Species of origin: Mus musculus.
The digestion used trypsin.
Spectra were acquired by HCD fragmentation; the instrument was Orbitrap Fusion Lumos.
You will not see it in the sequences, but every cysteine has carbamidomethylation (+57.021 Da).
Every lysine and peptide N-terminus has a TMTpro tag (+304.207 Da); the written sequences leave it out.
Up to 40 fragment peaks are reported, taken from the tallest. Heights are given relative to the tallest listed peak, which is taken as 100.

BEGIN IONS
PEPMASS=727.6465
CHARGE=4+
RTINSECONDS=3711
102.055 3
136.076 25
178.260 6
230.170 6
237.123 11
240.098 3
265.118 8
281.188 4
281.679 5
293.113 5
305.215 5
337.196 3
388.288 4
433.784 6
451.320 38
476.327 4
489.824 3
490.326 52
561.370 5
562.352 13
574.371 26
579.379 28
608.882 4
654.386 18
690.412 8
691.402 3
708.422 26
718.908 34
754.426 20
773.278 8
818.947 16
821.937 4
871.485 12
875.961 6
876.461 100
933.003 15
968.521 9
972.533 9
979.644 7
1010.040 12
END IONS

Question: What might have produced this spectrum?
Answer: EKLPACEAEDLATYEQK (confidence 98%)

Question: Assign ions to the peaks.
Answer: 102.055 = Imm-E, 136.076 = Imm-Y, 237.123 = TY-CO internal, 265.118 = TY internal, 281.679 = y2-NH3++, 293.113 = YE internal, 305.215 = cleaved tag, 433.784 = b2++, 451.320 = y1, 490.326 = b3++, 561.370 = y2-H2O, 562.352 = y2-NH3, 574.371 = b5++, 579.379 = y2, 654.386 = b6++, 690.412 = y3-H2O, 691.402 = y3-NH3, 708.422 = y3, 718.908 = b7++, 754.426 = b8++, 818.947 = b9++, 871.485 = y4, 876.461 = b10++, 933.003 = b11++, 968.521 = b12++, 972.533 = y5, 979.644 = b3, 1010.040 = b13-H2O++

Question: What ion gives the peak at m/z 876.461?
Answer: It is b10++ at m/z 876.461: the first 10 residues (EKLPACEAED), charge 2+.

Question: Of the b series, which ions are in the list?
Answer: b2, b3, b5, b6, b7, b8, b9, b10, b11 and b12.

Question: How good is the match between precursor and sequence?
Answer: Referenced to the computed m/z of 727.6452, the error is +1.8 ppm.

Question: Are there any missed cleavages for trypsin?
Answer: The sequence shows 1: after K2.